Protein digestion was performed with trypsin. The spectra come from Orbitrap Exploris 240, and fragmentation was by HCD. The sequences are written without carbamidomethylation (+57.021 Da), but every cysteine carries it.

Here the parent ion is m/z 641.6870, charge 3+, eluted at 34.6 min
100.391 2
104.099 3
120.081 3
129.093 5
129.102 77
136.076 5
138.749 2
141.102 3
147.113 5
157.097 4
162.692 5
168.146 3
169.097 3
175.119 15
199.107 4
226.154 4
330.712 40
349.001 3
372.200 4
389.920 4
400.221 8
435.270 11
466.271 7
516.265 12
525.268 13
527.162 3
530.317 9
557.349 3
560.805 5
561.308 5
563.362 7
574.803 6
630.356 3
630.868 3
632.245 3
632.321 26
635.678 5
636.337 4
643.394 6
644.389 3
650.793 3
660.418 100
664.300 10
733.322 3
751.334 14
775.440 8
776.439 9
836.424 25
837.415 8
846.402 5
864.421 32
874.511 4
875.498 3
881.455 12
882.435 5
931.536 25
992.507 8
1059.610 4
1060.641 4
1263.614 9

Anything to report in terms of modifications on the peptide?
Negative.

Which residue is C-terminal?
Arginine, i.e. R.

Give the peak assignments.
175.119 is y1 +R, 435.270 is y3 +FL, 563.362 is y4 +K, 660.418 is y5 +P, 330.712 is y5++, 775.440 is y6 +D, 874.511 is y7 +V, 931.536 is y8 +G, 466.271 is y8++, 1059.610 is y9 +K, 530.317 is y9++, 776.439 is y13++, 372.200 is b3 +SQR, 664.300 is b5 +YE, 751.334 is b6 +S, 864.421 is b7 +L, 992.507 is b8 +K, 525.268 is b9++ +G, 574.803 is b10++ +V, 1263.614 is b11 +D, 632.321 is b11++, 643.394 is y5-NH3, 733.322 is b6-H2O, 846.402 is b7-H2O, 516.265 is b9-H2O++, 836.424 is a7, 635.678 is precursor-H2O+++, 129.102 is int GV-CO, 157.097 is int GV, 226.154 is int PK, 120.081 is imm. F, 136.076 is imm. Y

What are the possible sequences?
SQRYESLKGVDPKFLR
Certainty: 0.99
Could also be: none in contention

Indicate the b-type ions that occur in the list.
b3, b5, b6, b7, b8, b9, b10 and b11.